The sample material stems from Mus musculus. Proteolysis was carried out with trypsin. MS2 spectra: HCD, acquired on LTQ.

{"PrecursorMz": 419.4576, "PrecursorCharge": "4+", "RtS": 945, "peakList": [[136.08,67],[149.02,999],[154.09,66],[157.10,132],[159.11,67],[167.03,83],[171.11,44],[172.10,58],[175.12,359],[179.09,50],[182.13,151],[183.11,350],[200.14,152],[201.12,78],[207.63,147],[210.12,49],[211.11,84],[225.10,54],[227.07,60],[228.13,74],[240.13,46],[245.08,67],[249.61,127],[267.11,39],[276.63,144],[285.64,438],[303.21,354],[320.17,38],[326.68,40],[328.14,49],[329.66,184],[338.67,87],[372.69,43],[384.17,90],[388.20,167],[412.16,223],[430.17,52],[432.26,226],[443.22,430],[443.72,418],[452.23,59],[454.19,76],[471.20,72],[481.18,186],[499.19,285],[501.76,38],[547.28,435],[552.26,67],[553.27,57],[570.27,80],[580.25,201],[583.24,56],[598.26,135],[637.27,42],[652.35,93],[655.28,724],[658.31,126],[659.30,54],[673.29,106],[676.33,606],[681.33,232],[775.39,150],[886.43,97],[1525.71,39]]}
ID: EYHSVGVQVEDEKR, very high
Modified residues: none
Molecular formula: C71H111N21O26
Calculated monoisotopic mass: 1673.8009 Da
Precursor error: +0.2 ppm
Share of listed intensity explained: 59%
Residues the ladder does not order: E1-H3, S4-G6
Fragment matches:
136.08: Imm-Y
157.10: int. VG
175.12: y1
200.14: int. VQ-CO
207.63: y3-H2O++
225.10: int. HS
227.07: int. ED-H2O
228.13: int. VQ
245.08: int. ED
303.21: y2
328.14: b6-H2O++
329.66: y5-H2O++
338.67: y5++
388.20: y6++
412.16: b3-H2O
430.17: b3
432.26: y3
443.22: y7-H2O++
443.72: y7-NH3++
452.23: y7++
499.19: b4-H2O
501.76: y8++
547.28: y4
598.26: b5-H2O
655.28: b6-H2O
658.31: y5-H2O
659.30: y5-NH3
673.29: b6
676.33: y5
775.39: y6
886.43: y7-NH3